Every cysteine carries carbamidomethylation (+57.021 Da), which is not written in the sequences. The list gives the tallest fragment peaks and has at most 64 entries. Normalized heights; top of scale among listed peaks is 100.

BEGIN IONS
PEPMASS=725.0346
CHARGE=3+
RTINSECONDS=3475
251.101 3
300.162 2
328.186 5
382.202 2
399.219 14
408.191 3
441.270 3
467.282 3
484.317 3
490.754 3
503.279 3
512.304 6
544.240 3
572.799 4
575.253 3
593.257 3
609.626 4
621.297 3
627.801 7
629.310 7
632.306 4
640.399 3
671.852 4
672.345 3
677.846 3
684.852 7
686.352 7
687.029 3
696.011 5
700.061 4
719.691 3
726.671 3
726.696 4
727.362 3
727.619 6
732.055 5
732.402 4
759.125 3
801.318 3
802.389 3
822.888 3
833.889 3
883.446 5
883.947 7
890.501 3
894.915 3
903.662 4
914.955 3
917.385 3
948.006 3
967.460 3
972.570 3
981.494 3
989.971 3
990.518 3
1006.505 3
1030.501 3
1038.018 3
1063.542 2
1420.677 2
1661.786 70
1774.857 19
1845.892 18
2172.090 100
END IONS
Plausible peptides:
1. VDIAIPCATQNELTGEDAKK, low
Peak annotations: 328.186: b3+, 399.219: b4+, 512.304: b5+, 822.888: y15-NH3++, 914.955: y17-NH3++, 990.518: y9+, 1661.786: y15+, 1774.857: y16+, 1845.892: y17+

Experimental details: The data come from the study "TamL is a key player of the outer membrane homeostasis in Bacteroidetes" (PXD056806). The sample analysed here came from Flavobacterium johnsoniae. Sample conditions: medium: CYE medium. The proteins underwent trypsin digestion. Acquisition was done on timsTOF Pro.